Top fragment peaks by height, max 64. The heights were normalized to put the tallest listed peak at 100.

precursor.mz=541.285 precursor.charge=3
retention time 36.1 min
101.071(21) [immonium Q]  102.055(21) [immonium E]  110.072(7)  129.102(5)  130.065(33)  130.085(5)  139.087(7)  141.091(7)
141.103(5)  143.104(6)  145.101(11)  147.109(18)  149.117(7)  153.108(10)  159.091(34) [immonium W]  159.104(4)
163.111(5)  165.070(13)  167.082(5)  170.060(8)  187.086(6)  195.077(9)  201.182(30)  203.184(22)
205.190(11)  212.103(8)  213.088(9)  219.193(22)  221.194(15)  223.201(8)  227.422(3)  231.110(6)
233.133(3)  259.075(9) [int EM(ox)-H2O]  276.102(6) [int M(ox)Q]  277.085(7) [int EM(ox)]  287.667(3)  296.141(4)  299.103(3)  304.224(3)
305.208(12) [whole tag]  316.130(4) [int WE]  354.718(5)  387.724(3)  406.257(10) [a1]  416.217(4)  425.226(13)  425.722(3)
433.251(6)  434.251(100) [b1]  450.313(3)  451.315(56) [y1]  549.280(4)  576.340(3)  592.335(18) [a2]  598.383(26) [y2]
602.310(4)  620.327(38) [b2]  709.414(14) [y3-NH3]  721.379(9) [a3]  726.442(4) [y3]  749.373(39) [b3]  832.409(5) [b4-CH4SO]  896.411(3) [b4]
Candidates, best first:
1. (itraq8)-EWEM(ox)QFK(itraq8) (near certain, 99%)
PTMs: an iTRAQ 8-plex tag on the N-terminus, oxidation on M4 and an iTRAQ 8-plex tag on K7
Molecular formula: C60[13C]14H112N16[15N]2O20S
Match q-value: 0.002
Neutral mass: 1620.833 Da

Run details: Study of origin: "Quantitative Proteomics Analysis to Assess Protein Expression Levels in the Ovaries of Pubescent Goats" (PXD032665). Material from Capra hircus was analysed. enzyme=trypsin. Mass spectrometer: Q Exactive HF.